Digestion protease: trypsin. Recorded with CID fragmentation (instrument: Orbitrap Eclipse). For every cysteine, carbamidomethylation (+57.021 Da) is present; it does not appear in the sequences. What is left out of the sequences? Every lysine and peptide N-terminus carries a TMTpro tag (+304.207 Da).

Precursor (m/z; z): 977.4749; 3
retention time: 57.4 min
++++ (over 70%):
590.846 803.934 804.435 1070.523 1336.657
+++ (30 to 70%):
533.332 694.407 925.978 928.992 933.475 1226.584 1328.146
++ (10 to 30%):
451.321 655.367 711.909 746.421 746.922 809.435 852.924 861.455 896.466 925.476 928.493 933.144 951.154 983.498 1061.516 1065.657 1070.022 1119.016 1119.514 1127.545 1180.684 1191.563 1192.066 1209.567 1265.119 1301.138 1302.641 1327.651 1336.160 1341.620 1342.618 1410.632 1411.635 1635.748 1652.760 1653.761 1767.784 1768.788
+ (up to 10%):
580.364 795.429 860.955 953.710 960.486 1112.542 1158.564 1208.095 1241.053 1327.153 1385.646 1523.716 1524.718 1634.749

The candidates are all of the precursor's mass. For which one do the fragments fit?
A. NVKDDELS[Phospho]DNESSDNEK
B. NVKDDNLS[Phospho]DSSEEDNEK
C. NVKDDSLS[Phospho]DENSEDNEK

Option A: NVKDDELS[Phospho]DNESSDNEK. The b and y ion matches total 17 for A, 10 for B and 10 for C.

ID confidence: 99%
Ion assignments: 804.435 [b9-98^2 iso1], 590.846 [b5^2], 803.934 [b9-98^2], 1070.523 [b14-98^2 iso1], 694.407 [y3], 1226.584 [y8], 533.332 [b4^2], 925.978 [b11-98^2 iso1], 1070.022 [b14-98^2], 925.476 [b11-98^2], 1653.761 [y12-98 iso1], 451.321 [y1], 1192.066 [b16-98^2 iso1], 711.909 [b7^2], 1119.514 [b14^2 iso1], 1768.788 [y13-98 iso1], 746.922 [b8-98^2 iso1], 896.466 [y5], 655.367 [b6^2], 852.924 [b9^2], 746.421 [b8-98^2], 1652.760 [y12-98], 861.455 [b10-98^2 iso1], 983.498 [y6], 809.435 [y4], 1342.618 [y9 iso1], 1180.684 [b5], 1767.784 [y13-98], 1341.620 [y9], 1411.635 [y10-98 iso1], 1119.016 [b14^2], 1191.563 [b16-98^2], 1410.632 [y10-98], 1209.567 [y8-17], 1065.657 [b4], 860.955 [b10-98^2], 580.364 [y2], 1112.542 [y7], 1524.718 [y11-98 iso1], 1523.716 [y11-98]